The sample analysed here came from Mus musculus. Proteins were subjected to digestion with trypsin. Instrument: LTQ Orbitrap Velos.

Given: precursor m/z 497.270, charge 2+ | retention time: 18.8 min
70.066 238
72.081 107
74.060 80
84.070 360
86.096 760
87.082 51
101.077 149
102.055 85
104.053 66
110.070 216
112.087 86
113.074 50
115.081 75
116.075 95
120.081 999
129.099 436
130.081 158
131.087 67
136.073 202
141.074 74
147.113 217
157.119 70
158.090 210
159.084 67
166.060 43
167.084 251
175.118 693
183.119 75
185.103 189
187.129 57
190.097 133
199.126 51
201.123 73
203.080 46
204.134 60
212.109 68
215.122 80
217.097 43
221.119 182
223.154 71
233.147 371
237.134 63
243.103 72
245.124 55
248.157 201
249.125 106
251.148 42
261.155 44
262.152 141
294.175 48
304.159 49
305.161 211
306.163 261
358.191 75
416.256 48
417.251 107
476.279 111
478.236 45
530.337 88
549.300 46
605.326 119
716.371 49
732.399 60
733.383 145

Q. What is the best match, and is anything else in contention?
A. FLQETISR (prob. 0.98)

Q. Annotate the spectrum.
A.
175.118,y1
262.152,y2
476.279,y4
605.326,y5
733.383,y6
261.155,b2
732.399,b6
158.090,y1-NH3
245.124,y2-NH3
716.371,y6-NH3
358.191,y6-H2O(2+)
74.060,immonium T
86.096,immonium L/I
102.055,immonium E
112.087,immonium R-NH3
120.081,immonium F

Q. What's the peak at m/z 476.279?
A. The peak at m/z 476.279 belongs to y4, i.e. the last 4 residues (TISR), charge 1+.

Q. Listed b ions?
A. b2 and b6.